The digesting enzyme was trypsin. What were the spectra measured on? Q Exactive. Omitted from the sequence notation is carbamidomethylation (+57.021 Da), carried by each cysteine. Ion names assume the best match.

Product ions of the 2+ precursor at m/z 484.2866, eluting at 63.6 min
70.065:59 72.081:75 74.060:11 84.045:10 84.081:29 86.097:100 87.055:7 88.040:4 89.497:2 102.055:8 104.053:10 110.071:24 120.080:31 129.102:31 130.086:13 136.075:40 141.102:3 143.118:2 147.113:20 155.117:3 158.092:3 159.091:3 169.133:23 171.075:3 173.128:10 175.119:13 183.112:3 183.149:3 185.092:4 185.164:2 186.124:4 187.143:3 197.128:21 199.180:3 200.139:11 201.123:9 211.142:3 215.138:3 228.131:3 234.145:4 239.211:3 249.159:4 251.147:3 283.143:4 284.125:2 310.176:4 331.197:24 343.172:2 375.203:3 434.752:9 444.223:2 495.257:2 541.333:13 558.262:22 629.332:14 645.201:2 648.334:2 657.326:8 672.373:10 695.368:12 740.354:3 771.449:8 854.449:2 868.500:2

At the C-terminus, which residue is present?
Lysine, i.e. K.

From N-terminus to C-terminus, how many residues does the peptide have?
Residue count: 9.

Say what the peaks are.
147.113 y1 | 234.145 y2 | 331.197 y3 | 541.333 y5 | 672.373 y6 | 771.449 y7 | 868.500 y8 | 434.752 y8 2+ | 197.128 b2 | 129.102 y1-H2O | 130.086 y1-NH3 | 169.133 a2 | 183.149 internal PL-CO | 185.092 internal PS | 211.142 internal PL | 70.065 imm P | 72.081 imm V | 84.081 imm K-NH3 | 86.097 imm L/I | 104.053 imm M

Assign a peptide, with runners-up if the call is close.
VPVMPLPSK (confidence 99%)